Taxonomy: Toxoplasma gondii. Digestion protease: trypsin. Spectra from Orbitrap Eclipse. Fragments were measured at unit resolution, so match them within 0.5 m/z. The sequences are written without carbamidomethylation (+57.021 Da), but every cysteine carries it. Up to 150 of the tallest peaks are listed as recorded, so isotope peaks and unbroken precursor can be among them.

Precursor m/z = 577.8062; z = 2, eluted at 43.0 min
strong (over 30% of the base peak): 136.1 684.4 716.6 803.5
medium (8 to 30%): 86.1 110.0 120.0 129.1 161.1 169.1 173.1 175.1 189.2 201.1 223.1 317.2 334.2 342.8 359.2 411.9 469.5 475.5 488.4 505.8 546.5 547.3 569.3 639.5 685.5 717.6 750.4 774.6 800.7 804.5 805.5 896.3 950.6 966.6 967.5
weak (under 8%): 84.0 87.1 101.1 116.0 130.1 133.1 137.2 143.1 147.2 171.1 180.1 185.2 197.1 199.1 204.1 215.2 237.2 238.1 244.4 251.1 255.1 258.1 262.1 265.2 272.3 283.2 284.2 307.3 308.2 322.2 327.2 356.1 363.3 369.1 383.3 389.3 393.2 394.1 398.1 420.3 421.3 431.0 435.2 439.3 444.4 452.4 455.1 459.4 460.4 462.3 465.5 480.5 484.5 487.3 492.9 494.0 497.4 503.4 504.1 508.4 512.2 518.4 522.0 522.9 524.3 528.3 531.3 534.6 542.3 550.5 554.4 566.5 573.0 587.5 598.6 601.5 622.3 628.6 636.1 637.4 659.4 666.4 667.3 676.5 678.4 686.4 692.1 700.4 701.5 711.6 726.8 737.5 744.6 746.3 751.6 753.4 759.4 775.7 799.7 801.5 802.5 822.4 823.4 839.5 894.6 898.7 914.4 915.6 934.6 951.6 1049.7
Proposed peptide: STYSGISAALGK - 0.99
Mods: none
Mass error: -0.0 ppm
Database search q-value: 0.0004
Protein: Transporter, major facilitator family protein (TGME49_235150, A0A125YY02)
Residues: 473-484
Observed mass: 1153.598 Da
Residues the ladder does not order: S1-T2, G5-I6, L10-G11
Annotation: immonium Y (136.1), y9 (803.5), y8 (716.6), immonium L/I (86.1), y9 13C (804.5), y6 (546.5), b3-H2O (334.2), y8 13C (717.6), y10 (966.6), a2 (161.1), b2 (189.2), y3 (317.2), y10 13C (967.5), y1-H2O (129.1), b2-H2O (171.1), y1 (147.2), y5 (459.4), b7-H2O (678.4), y11-H2O (1049.7), b4 (439.3)